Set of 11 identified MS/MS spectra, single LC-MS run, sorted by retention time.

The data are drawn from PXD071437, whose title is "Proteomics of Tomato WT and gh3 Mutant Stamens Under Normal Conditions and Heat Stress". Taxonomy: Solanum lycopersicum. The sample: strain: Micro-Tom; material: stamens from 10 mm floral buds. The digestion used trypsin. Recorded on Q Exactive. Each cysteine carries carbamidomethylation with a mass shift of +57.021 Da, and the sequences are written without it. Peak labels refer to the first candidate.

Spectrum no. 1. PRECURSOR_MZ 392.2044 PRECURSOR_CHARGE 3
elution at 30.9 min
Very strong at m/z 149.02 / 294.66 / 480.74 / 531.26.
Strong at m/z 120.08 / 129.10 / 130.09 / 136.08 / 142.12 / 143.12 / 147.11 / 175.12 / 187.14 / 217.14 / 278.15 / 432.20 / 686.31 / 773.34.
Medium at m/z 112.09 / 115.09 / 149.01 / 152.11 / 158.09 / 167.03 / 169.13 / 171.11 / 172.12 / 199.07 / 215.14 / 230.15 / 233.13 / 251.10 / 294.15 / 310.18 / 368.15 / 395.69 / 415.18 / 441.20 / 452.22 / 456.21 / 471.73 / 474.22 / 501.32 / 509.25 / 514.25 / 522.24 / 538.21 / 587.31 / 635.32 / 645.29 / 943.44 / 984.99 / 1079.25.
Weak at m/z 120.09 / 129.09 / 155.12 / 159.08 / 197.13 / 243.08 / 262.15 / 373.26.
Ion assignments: 175.12 = y1 | 432.20 = y3 | 294.66 = y4++ | 395.69 = y6++ | 452.22 = y7++ | 480.74 = y8++ | 531.26 = y9++ | 215.14 = b2 | 587.31 = b6 | 158.09 = y1-NH3 | 415.18 = y3-NH3 | 686.31 = y5-NH3 | 773.34 = y6-NH3 | 943.44 = y8-NH3 | 471.73 = y8-H2O++ | 197.13 = b2-H2O | 187.14 = a2 | 143.12 = GL-CO internal | 159.08 = TG internal | 171.11 = GL internal | 112.09 = immonium R-NH3
Candidate: ITGLSDRPCR
Probability correct: 0.99
Close rivals: none
Mass error: -0.9 ppm; Protein: AGO4A (AGO4A, K4AT92); Residues: 320-329; Species: Solanum lycopersicum; Order not shown by the fragments: S5-D6, P8-C9

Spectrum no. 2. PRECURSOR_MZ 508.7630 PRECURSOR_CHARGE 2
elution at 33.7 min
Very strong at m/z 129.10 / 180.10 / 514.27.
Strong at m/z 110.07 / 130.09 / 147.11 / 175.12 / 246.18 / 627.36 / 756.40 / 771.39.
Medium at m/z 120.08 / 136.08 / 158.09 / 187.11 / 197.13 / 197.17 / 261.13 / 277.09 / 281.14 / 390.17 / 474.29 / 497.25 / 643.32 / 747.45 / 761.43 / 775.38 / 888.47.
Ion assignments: 175.12 = y1 | 514.27 = y4 | 627.36 = y5 | 756.40 = y6 | 261.13 = b2 | 390.17 = b3 | 158.09 = y1-NH3 | 497.25 = y4-NH3 | 197.13 = b2-CH4SO
Candidate: LM[Oxidation]ELPNQR
Probability correct: 0.99
Close rivals: none
Mass error: -0.6 ppm; Protein: Exportin-1 (Xpo1, D1MAF2); Residues: 662-669; Species: Solanum lycopersicum; Order not shown by the fragments: L1-M2, P5-Q7

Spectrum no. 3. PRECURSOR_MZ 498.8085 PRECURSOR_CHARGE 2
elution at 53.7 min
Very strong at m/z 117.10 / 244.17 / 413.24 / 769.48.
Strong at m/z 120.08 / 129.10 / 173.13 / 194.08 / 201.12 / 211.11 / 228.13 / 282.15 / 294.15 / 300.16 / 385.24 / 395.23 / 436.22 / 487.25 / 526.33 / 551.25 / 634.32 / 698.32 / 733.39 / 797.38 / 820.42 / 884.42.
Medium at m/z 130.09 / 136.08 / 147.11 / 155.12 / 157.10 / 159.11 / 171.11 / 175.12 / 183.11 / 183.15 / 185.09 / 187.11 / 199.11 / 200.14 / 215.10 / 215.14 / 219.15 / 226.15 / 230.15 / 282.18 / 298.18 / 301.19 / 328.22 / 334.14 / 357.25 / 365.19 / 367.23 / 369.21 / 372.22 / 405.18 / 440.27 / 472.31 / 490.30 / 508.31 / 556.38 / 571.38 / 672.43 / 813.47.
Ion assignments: 147.11 = y1 | 244.17 = y2 | 357.25 = y3 | 571.38 = y5 | 672.43 = y6 | 769.48 = y7 | 385.24 = y7++ | 228.13 = b2 | 129.10 = y1-H2O | 130.09 = y1-NH3 | 226.15 = y2-H2O | 440.27 = y8-H2O++ | 211.11 = b2-NH3 | 200.14 = a2 | 282.15 = PTT-H2O internal | 300.16 = PTT internal | 328.22 = TLI internal | 413.24 = PTTL internal | 526.33 = PTTLI internal
Candidate: VQPTTLIPK
Probability correct: 0.99
Close rivals: none
Mass error: +0.9 ppm; Order not shown by the fragments: V1-Q2, T5-L6

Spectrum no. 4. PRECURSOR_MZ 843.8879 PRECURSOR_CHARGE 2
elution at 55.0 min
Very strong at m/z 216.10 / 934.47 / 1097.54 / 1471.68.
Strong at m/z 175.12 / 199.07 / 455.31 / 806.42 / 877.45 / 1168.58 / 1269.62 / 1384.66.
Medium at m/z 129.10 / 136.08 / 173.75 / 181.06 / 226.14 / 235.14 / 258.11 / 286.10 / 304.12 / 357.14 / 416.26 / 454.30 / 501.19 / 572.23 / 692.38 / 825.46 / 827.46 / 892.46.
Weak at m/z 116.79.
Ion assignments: 175.12 = y1 | 416.26 = y3 | 692.38 = y5 | 806.42 = y6 | 877.45 = y7 | 934.47 = y8 | 1097.54 = y9 | 1168.58 = y10 | 1269.62 = y11 | 1384.66 = y12 | 1471.68 = y13 | 216.10 = b2 | 199.07 = b2-NH3 | 286.10 = b3-NH3 | 501.19 = b5-H2O | 572.23 = b6-H2O | 304.12 = SDT internal | 136.08 = immonium Y
Candidate: SQSDTAYGANFELQR
Probability correct: 0.99
Close rivals: none
Mass error: -1.9 ppm; Protein: AIG1-type G domain-containing protein (A0A3Q7J1E9); Residues: 638-652; Species: Solanum lycopersicum; Order not shown by the fragments: S1-Q2, F11-E12, L13-Q14

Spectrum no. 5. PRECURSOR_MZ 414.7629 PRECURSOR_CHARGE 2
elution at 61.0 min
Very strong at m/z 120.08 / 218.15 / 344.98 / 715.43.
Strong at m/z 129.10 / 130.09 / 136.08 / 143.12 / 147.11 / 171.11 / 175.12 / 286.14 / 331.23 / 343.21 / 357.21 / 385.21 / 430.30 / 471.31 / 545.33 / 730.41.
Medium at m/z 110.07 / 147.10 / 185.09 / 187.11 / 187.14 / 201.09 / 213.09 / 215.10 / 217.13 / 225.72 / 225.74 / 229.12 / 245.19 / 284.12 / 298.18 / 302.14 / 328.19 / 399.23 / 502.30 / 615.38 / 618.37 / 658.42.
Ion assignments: 147.11 = y1 | 218.15 = y2 | 331.23 = y3 | 430.30 = y4 | 545.33 = y5 | 658.42 = y6 | 715.43 = y7 | 171.11 = b2 | 399.23 = b4 | 129.10 = y1-H2O | 130.09 = y1-NH3 | 143.12 = a2 | 286.14 = GLD internal | 328.19 = LDV internal | 385.21 = GLDV internal
Candidate: LGLDVIAK
Probability correct: 0.99
Close rivals: none
Mass error: -0.5 ppm; Protein: Acetyl-CoA C-acetyltranferase 1 (ACAT1, A0A3Q7GJA8); Residues: 279-286; Species: Solanum lycopersicum; Order not shown by the fragments: none

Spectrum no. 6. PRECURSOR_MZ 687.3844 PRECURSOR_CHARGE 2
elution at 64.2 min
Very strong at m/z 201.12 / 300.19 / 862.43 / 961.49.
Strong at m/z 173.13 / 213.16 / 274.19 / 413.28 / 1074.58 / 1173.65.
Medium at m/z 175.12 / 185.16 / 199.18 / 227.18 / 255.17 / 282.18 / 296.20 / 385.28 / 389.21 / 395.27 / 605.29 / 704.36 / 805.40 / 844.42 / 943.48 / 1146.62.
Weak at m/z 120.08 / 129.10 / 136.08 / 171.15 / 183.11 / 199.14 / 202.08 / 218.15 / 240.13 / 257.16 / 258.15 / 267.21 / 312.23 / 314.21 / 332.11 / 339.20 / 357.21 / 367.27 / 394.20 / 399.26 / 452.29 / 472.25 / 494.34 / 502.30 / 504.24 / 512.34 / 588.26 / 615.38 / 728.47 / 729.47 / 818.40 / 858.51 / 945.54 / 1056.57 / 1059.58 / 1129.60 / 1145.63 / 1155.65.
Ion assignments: 175.12 = y1 | 274.19 = y2 | 389.21 = y3 | 504.24 = y4 | 605.29 = y5 | 704.36 = y6 | 805.40 = y7 | 862.43 = y8 | 961.49 = y9 | 1074.58 = y10 | 1173.65 = y11 | 201.12 = b2 | 300.19 = b3 | 413.28 = b4 | 512.34 = b5 | 257.16 = y2-NH3 | 588.26 = y5-NH3 | 394.20 = y7-H2O++ | 844.42 = y8-H2O | 943.48 = y9-H2O | 472.25 = y9-H2O++ | 1056.57 = y10-H2O | 1155.65 = y11-H2O | 183.11 = b2-H2O | 282.18 = b3-H2O | 395.27 = b4-H2O | 494.34 = b5-H2O | 173.13 = a2 | 385.28 = a4 | 171.15 = VV-CO internal | 185.16 = VL-CO internal | 199.14 = VV internal | 213.16 = VL internal | 240.13 = VGT-H2O internal | 258.15 = VGT internal | 312.23 = VVL internal | 332.11 = TDD internal | 357.21 = VGTV internal
Candidate: TVVLVGTVTDDVR
Probability correct: 0.99
Close rivals: none
Mass error: -1.4 ppm; Protein: PUA domain-containing protein (A0A3Q7ENE9); Residues: 276-288; Species: Solanum lycopersicum; Order not shown by the fragments: T1-V2
Likely also present: IISNSEIIGNIAK (2+), giving 218.15 = y2 | 227.18 = b2 | 314.21 = b3 | 502.30 = y5 | 615.38 = y6 | 728.47 = y7

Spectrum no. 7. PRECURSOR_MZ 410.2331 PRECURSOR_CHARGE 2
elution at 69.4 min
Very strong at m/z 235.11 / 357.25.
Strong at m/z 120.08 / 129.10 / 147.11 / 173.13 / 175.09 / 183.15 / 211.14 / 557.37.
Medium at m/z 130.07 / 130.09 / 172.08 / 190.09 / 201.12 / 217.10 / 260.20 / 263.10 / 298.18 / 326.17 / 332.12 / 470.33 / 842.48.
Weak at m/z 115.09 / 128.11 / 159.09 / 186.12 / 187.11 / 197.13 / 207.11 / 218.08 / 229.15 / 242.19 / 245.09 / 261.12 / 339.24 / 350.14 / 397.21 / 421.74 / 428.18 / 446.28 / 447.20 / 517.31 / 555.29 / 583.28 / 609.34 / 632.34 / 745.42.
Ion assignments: 147.11 = y1 | 260.20 = y2 | 357.25 = y3 | 470.33 = y4 | 557.37 = y5 | 263.10 = b2 | 350.14 = b3 | 129.10 = y1-H2O | 130.09 = y1-NH3 | 242.19 = y2-H2O | 339.24 = y3-H2O | 245.09 = b2-H2O | 332.12 = b3-H2O | 235.11 = a2 | 173.13 = SL-CO internal | 183.15 = LP-CO internal | 201.12 = SL internal | 211.14 = LP internal | 298.18 = SLP internal | 120.08 = immonium F
Candidate: DFSLPLK
Probability correct: 0.99
Close rivals: none
Mass error: -2.6 ppm; Protein: 16 kDa subunit of oxygen evolving system of photosystem II (PsbQ, Q672Q6); Residues: 110-116; Species: Solanum lycopersicum; Order not shown by the fragments: D1-F2

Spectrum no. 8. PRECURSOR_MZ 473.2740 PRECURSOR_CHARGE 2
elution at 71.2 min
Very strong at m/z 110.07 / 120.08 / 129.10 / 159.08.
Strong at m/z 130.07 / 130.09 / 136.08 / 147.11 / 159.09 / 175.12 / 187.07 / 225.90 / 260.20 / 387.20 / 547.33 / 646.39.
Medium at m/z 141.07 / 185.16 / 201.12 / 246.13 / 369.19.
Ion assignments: 147.11 = y1 | 260.20 = y2 | 547.33 = y4 | 646.39 = y5 | 187.07 = b2 | 129.10 = y1-H2O | 130.09 = y1-NH3 | 159.08 = a2 | 201.12 = VT internal | 369.19 = VTW-H2O internal | 387.20 = VTW internal | 159.09 = immonium W
Candidate: DAIVTWIK
Probability correct: 0.95
Close rivals: none
Mass error: +0.3 ppm; Protein: Protein disulfide-isomerase (LOC101257830, A0A3Q7IZQ5); Residues: 192-199; Species: Solanum lycopersicum; Order not shown by the fragments: D1-A2, T5-W6

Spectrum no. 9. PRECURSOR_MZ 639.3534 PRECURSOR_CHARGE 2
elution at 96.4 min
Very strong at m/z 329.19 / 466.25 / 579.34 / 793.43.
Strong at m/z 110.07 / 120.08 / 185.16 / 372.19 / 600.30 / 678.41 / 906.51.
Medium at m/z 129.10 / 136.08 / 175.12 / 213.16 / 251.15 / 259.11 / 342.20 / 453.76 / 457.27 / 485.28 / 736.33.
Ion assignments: 175.12 = y1 | 329.19 = y3 | 466.25 = y4 | 579.34 = y5 | 678.41 = y6 | 793.43 = y7 | 906.51 = y8 | 453.76 = y8++ | 259.11 = b2 | 372.19 = b3 | 485.28 = b4 | 600.30 = b5 | 185.16 = VL-CO internal | 213.16 = VL internal | 251.15 = LH internal | 342.20 = IID internal | 110.07 = immonium H | 120.08 = immonium F
Candidate: [Gln->pyro-Glu]-QFIIDVLHPGR
Probability correct: 0.99
Close rivals: none
Mass error: -0.4 ppm; Order not shown by the fragments: Q1-F2, P9-G10

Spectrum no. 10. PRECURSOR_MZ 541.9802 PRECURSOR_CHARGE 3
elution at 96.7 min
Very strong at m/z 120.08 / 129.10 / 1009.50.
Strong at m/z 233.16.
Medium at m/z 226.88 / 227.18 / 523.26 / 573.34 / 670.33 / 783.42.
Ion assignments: 523.26 = y4 | 670.33 = y5 | 783.42 = y6 | 1009.50 = y8 | 233.16 = a2 | 227.18 = LL internal | 120.08 = immonium F
Candidate: FLLLKPELFSNFR
Probability correct: 0.90
Close rivals: none
Mass error: +0.2 ppm; Protein: CBS domain-containing protein (LOC101251498, A0A3Q7ETL5); Residues: 339-351; Species: Solanum lycopersicum; Order not shown by the fragments: F1-K5, P6-E7, S10-R13

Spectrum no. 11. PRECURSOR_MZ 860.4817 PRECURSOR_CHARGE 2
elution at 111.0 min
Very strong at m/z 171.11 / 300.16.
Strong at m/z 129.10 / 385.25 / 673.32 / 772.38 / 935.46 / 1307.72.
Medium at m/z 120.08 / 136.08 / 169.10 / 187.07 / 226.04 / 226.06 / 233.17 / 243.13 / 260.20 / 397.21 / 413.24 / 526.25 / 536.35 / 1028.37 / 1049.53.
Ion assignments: 260.20 = y2 | 536.35 = y4 | 1307.72 = y11 | 171.11 = b2 | 300.16 = b3 | 413.24 = b4 | 385.25 = a4 | 169.10 = PA internal | 187.07 = GE internal | 243.13 = EI internal | 397.21 = GEIP internal | 526.25 = PAVEE internal | 673.32 = PAVEEF internal | 120.08 = immonium F | 136.08 = immonium Y
Candidate: IGEIPAVEEFVYLKI
Probability correct: 0.90
Close rivals: none
Mass error: -0.4 ppm; Protein: D-3-phosphoglycerate dehydrogenase (LOC101254848, A0A3Q7IFP1); Residues: 583-597; Species: Solanum lycopersicum; Order not shown by the fragments: I1-G2, P5-V11, Y12-L13, K14-I15